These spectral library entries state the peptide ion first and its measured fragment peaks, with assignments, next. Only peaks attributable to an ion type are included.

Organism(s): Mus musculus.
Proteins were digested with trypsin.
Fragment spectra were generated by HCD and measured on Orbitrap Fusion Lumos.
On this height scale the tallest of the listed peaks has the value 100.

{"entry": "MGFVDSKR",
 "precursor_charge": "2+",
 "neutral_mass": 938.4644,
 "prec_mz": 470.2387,
 "Mz": [808.43,505.27,604.34,120.08,175.12,390.25,404.72,751.41,336.14,189.07,376.21,302.67,308.14,161.07],
 "h": [100.00,69.09,67.78,40.41,38.39,35.75,32.22,30.70,26.64,25.61,22.35,7.84,5.85,5.30],
 "label": ["y7","y4","y5","imm(F)","y1","y3","y7++","y6","b3","b2","y6++","y5++","a3","a2"]}
Certainty: confident, 99%

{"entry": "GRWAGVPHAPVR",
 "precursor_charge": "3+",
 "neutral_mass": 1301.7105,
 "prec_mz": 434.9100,
 "Mz": [175.12,627.33,442.28,338.70,371.24,579.34,528.27,431.73,431.23,158.09,676.39,452.26,362.70],
 "h": [100.00,73.50,55.86,41.75,40.00,38.82,29.84,16.86,15.49,14.05,13.65,11.63,11.27],
 "label": ["y1","b6","y4","y6++","y3","y5","b5","b8++ iso1","b8++","y1-NH3","y6","y9++","b7++"]}
Certainty: confident, 99%

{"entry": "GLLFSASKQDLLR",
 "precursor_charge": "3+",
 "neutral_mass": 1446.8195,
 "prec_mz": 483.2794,
 "Mz": [509.29,582.82,143.12,639.36,120.08,644.37,233.16,1017.57,171.11,859.50,175.12,772.47,284.20,430.25,930.54,401.29,516.32,573.82,465.77,216.13,261.16,235.11,207.11,288.20,217.10,131.08,159.08],
 "h": [100.00,94.48,83.74,51.17,40.84,39.75,36.87,33.06,33.03,30.96,25.54,19.06,17.88,17.63,17.25,16.17,15.28,14.99,14.54,11.43,10.59,8.28,7.50,6.98,6.72,5.97,5.03],
 "label": ["y9++","y10++","a2","y11++","imm(F)","y5","internal LF-CO","y9","b2","y7","y1","y6","b3","y7++","y8","y3","y4","y10-H2O++","y8++","internal SK","internal LF","internal FS","internal FS-CO","y2","internal FS-H2O","internal SA-CO","internal SA"]}
Certainty: confident, 99%